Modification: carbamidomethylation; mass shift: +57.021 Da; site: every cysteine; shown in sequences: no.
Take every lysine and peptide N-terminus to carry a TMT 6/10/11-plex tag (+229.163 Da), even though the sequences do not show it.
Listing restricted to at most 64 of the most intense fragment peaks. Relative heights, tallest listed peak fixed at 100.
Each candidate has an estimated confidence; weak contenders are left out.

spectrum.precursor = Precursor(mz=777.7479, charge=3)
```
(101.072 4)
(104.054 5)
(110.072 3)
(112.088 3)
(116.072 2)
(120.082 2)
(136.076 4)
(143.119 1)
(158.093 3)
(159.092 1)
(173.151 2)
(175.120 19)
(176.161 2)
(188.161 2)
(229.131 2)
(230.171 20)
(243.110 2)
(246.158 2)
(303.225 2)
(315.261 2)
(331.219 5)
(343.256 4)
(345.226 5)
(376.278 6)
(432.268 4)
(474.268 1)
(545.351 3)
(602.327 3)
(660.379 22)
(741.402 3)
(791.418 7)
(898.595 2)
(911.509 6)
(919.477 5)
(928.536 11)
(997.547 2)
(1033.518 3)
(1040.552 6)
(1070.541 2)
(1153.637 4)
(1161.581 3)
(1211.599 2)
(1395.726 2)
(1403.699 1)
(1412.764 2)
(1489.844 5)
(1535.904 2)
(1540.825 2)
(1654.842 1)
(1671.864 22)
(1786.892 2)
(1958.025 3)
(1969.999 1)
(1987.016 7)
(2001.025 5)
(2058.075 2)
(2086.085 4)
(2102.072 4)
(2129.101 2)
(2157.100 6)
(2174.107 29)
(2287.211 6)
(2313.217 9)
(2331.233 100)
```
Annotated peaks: y1+ +R (175.120); y2+ +A (246.158); y3+ +V (345.226); y4+ +E (474.268); y5+ +Q (602.327); y8+ +GLR (928.536); y12+ (1412.764); y13+ +Q (1540.825); y14+ +M (1671.864); y15+ +D (1786.892); y17+ +TL (2001.025); b1+ +T (331.219); b2+ +T (432.268); b3+ +L (545.351); b4+ +D (660.379); b5+ +M (791.418); b6+ +Q (919.477); b7+ +N (1033.518); b8+ +Q (1161.581); b10+ +LE (1403.699); b15+ (1987.016); b16+ +V (2086.085); y1-NH3+ (158.093); y2-NH3+ (229.131); y6-NH3+ (741.402); y8-NH3+ (911.509); y9-NH3+ (1040.552); y10-NH3+ (1153.637); y12-NH3+ (1395.726); y14-NH3+ (1654.842); b15-NH3+ (1969.999); a1+ (303.225); p+ (2331.233); int QN (243.110); imm Q (101.072); imm M (104.054); imm R-NH3 (112.088); cleaved tag (230.171)
Proposed peptide: TTLDMQNQLEGLRQEVAR
ID confidence: low, 60%
Alternative assignments: TTIDMQNQLEGLRQEVAR (low, 40%)
Precursor neutral mass: 2330.222 Da

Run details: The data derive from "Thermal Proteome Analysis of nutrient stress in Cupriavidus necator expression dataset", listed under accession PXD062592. The sample analysed here came from Cupriavidus necator H16. Conditions of this sample: strain: H16; material: cells. Digestion protease: trypsin. Acquisition was done on Q Exactive. Charge deconvolution was applied to those fragments whose charge was readable.